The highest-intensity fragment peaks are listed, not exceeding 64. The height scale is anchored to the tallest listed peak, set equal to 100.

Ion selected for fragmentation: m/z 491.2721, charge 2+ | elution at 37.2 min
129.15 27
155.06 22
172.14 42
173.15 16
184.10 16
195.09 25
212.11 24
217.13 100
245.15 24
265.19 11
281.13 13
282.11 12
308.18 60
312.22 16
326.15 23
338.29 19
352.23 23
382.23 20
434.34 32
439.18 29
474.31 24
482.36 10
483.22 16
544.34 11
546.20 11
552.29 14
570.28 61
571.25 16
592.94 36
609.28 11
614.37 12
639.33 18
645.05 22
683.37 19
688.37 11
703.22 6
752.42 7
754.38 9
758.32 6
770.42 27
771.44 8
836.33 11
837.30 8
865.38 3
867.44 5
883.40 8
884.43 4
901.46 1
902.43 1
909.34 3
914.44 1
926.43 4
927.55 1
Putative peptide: NPSISTHLL
Probability correct: 99%
Intensity explained: 35%; Bonds covered: 7 of 8; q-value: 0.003; Cleavage: one end was not made by the enzyme; Order not fixed by the main ion series: none
Annotated peaks:
m/z 184.10: a2
m/z 195.09: b2-NH3
m/z 212.11: b2
m/z 245.15: y2
m/z 281.13: b3-H2O
m/z 382.23: y3
m/z 434.34: y8(2+)
m/z 482.36: precursor-H2O(2+)
m/z 483.22: y4
m/z 552.29: y5-H2O
m/z 570.28: y5
m/z 571.25: y5 M+1
m/z 683.37: y6
m/z 752.42: y7-H2O
m/z 770.42: y7
m/z 771.44: y7 M+1
m/z 867.44: y8

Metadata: Peptides were produced with trypsin as the protease. MS2 spectra: HCD, acquired on Orbitrap Fusion. Fragments were measured at unit resolution, so match them within 0.5 m/z.